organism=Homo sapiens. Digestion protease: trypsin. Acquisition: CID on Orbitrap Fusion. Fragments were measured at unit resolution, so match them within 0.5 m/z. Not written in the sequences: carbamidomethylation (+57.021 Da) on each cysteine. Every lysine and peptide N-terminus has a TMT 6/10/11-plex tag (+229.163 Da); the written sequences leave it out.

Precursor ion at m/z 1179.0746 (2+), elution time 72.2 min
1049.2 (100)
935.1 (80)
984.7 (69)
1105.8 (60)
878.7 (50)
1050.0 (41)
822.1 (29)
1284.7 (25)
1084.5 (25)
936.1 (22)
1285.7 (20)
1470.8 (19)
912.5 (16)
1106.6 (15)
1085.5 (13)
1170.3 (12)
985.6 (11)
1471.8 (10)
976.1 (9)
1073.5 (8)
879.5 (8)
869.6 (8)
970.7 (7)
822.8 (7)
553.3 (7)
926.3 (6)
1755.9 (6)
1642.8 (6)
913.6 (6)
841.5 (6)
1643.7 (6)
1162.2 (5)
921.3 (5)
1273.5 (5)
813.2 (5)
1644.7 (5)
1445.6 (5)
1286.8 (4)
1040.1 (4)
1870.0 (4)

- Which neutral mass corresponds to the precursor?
  Taking the proton mass 1.00728 off the m/z and then multiplying by 2 gives 2356.135 Da.

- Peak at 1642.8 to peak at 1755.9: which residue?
  The residue mass of leucine or isoleucine (L/I) is 113.1, which matches the gap of 113.1.

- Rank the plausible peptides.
  SVHCQAGDTVGEGDLLVELE
How sure: secure, 99%

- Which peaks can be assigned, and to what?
  - b(3), 553.3
- b(14)++, 822.1
- b(5), 841.5
- b(15)++, 878.7
- b(6), 912.5
- b(6) isotope, 913.6
- b(16)++, 935.1
- b(17)++, 984.7
- b(18)++, 1049.2
- y(10), 1073.5
- b(8), 1084.5
- b(8) isotope, 1085.5
- b(19)++, 1105.8
- parent-H2O++, 1170.3
- y(12), 1273.5
- b(10), 1284.7
- b(10) isotope, 1285.7
- b(12), 1470.8
- b(12) isotope, 1471.8
- b(14), 1642.8
- b(14) isotope, 1643.7
- b(15), 1755.9

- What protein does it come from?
  Propionyl-CoA carboxylase alpha chain, mitochondrial (PCCA, P05165), residues 709 to 728.

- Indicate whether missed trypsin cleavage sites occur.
  None.

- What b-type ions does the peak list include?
  b3, b5, b6, b8, b10, b12, b14, b15, b16, b17, b18 and b19.